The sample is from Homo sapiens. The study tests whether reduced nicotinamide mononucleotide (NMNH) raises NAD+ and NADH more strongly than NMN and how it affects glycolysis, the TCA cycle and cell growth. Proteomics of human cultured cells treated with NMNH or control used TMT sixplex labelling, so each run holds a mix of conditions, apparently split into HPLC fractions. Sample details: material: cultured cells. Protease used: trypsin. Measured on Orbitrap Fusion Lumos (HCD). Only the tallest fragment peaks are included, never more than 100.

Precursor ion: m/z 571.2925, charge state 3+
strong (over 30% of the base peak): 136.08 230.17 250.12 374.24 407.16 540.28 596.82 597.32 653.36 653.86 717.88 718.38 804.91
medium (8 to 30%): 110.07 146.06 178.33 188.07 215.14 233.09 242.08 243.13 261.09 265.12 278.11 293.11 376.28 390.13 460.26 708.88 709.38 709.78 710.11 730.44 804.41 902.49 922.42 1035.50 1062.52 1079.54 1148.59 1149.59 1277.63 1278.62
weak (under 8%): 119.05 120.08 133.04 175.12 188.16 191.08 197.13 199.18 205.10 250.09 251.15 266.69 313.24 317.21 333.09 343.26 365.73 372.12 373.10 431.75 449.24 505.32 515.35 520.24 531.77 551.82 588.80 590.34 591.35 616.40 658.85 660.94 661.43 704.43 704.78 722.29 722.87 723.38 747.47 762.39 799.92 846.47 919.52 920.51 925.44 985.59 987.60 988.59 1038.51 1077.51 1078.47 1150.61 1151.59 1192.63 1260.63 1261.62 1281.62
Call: NYELLC(+57.02)GDNTRK(+229.16)
P(correct): 0.99
Precursor mass error: -0.3 ppm
Intensity explained: 66%
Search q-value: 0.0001
From protein: Serotransferrin (TF, Q29443)
Residues: 245-256
Measured neutral mass: 1710.856 Da
Peaks accounted for:
250.12	a2+
653.86	y9++ iso1
597.32	y8++ iso1
136.08	imm Y
596.82	y8++
540.28	y7++
230.17	intact tag
653.36	y9++
374.24	y4++
717.88	y10++
407.16	b3+
278.11	b2+
376.28	y1+
709.38	y10-NH3++
261.09	b2-NH3+
460.26	y6++
215.14	int. EL-CO
708.88	y10-H2O++
1079.54	y7+
902.49	y6-NH3+
293.11	int. YE
243.13	int. EL
390.13	b3-NH3+
1062.52	y7-NH3+
265.12	int. YE-CO
730.44	y4-NH3+
133.04	imm C(cam)
616.40	y3-NH3+
531.77	y7-NH3++
920.51	y6+ iso1
747.47	y4+
919.52	y6+
515.35	y2-NH3+
365.73	y4-NH3++
317.21	y3++
333.09	int. C(+57.02)GD
1192.63	y8+
520.24	b4+
431.75	y5++
266.69	y2++